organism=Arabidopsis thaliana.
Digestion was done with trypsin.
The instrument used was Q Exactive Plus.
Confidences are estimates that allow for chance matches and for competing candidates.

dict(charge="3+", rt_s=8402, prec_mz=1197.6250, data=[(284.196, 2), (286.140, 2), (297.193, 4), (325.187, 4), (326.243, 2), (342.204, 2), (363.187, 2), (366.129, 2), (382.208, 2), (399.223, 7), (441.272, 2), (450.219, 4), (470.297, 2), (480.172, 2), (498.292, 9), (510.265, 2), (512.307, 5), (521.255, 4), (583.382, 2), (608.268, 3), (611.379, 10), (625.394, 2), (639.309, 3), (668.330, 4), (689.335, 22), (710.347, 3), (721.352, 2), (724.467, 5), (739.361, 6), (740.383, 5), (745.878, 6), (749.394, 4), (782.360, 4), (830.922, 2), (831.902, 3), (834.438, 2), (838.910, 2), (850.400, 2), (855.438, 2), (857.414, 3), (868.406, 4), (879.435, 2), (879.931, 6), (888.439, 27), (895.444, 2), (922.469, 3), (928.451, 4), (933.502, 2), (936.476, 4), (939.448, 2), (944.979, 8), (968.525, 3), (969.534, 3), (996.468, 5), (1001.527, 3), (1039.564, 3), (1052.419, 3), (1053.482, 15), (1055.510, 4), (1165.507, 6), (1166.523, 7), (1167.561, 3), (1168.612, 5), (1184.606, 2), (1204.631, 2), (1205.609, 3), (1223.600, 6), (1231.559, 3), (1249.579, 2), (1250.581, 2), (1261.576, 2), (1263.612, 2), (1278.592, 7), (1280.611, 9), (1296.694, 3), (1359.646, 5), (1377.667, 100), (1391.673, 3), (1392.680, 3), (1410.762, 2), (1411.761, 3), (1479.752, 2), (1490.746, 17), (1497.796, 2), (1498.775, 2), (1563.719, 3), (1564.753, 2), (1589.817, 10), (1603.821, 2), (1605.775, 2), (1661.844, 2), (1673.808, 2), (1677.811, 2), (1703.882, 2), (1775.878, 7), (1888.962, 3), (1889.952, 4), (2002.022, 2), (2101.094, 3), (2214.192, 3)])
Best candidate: LVADVLLDEAEKNSYDLIVLPGGLGGAEAFASSEK - 99%
Chemical formula: C160H256N38O55
Theoretical neutral mass: 3589.8403 Da
Bond coverage: 28 of 34
Measured neutral mass: 3589.853 Da
Order not fixed by the main ion series: L1-A3, D8-E9, G23-L24, S33-K35
Annotation:
284.196  b_3
286.140  int(VAD)
325.187  int(LPGG)
326.243  int(VLL)
342.204  int(LLD)
363.187  y_3
366.129  int(SYD)
382.208  int(PGGLG)
399.223  b_4
441.272  int(DVLL)
450.219  y_4
470.297  a_5
480.172  int(NSYD)
498.292  b_5
521.255  y_5
583.382  a_6
611.379  b_6
668.330  y_6
689.335  y_15++
721.352  y_7-H2O
724.467  b_7
739.361  y_7
740.383  b_14-H2O++
745.878  y_16++
749.394  b_14++
830.922  b_15++
850.400  y_8-H2O
868.406  y_8
879.435  b_16-H2O++
879.931  b_16-NH3++
888.439  b_16++
936.476  b_17-NH3++
939.448  y_9
944.979  b_17++
968.525  b_9
969.534  b_9 13C
996.468  y_10
1001.527  b_18++
1039.564  b_10
1053.482  y_11
1168.612  b_11
1204.631  b_23-NH3++
1223.600  y_13
1280.611  y_14
1296.694  b_12
1359.646  y_15-H2O
1377.667  y_15
1410.762  b_13
1411.761  b_13 13C
1479.752  b_14-H2O
1490.746  y_16
1497.796  b_14
1589.817  y_17
1775.878  b_16
1888.962  b_17
1889.952  b_17 13C
2002.022  b_18
2101.094  b_19
2214.192  b_20